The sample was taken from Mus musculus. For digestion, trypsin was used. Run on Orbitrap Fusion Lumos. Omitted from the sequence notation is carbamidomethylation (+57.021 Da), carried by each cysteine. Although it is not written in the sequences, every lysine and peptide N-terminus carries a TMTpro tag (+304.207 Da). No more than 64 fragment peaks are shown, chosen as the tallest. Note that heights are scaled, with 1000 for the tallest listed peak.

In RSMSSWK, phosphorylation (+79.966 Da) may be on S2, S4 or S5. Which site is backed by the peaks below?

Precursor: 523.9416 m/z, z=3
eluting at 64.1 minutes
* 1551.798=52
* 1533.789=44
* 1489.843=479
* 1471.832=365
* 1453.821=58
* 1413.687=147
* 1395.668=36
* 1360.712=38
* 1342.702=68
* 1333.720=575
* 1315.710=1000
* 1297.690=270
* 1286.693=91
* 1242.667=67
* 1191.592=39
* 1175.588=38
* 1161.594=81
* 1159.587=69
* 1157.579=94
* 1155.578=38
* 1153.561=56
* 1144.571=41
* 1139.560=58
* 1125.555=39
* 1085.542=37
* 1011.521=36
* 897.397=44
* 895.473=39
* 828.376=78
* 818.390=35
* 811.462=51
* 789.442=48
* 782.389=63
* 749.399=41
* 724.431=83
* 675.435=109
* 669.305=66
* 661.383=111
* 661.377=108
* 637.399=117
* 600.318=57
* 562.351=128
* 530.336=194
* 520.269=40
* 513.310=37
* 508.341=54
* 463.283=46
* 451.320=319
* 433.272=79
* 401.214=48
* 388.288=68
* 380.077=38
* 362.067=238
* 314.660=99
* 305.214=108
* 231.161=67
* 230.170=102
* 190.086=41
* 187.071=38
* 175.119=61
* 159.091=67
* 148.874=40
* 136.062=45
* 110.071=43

S2 accounts for b2 2+ at 314.660 and y4 at 811.462, which S4 cannot do. The signal assigned to b2 2+ at 314.660, y3 at 724.431 and y4 at 811.462 is compatible with S2 and not with S5. Modified at S2: RS(+79.97)MSSWK.

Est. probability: 0.99
Fragment ions:
| m/z | ion |
|---|---|
| 451.320 | y1 |
| 637.399 | y2 |
| 724.431 | y3 |
| 811.462 | y4 |
| 231.161 | b1 2+ |
| 314.660 | b2 2+ |
| 1011.521 | y6-H3PO4 |
| 530.336 | b2-H3PO4 |
| 661.377 | b3-H3PO4 |
| 828.376 | b4-H2O |
| 600.318 | a2 |
| 159.091 | imm. W |
| 305.214 | whole tag |